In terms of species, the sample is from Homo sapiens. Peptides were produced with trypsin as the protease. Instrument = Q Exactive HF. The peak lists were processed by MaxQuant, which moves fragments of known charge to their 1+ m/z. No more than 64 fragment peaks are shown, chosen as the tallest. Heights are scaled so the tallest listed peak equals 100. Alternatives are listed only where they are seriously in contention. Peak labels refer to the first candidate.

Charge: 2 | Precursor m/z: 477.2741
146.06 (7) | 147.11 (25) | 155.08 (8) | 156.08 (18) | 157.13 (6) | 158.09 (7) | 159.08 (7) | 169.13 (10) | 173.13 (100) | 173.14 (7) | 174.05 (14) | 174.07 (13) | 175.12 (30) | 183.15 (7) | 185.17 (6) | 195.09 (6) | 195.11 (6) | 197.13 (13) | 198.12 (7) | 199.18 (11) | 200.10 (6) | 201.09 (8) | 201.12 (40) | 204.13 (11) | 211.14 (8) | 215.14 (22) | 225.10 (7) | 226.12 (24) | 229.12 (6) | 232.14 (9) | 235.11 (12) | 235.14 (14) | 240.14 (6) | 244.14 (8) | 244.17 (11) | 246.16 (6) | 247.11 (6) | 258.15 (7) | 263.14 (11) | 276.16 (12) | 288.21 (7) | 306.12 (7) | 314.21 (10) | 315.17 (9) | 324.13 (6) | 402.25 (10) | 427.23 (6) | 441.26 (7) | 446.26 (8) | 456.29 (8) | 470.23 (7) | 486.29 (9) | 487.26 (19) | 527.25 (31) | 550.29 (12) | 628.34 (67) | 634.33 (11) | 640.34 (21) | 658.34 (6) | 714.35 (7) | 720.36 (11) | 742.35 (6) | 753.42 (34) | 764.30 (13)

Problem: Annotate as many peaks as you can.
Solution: 147.11 y1, 173.13 a2, 201.12 b2, 204.13 y2, 306.12 GHE-H2O internal, 314.21 b3, 315.17 y3-H2O, 324.13 GHE internal, 470.23 y4, 527.25 y5, 640.34 y6, 753.42 y7

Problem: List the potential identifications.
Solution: SILLGHEGK, probability 0.99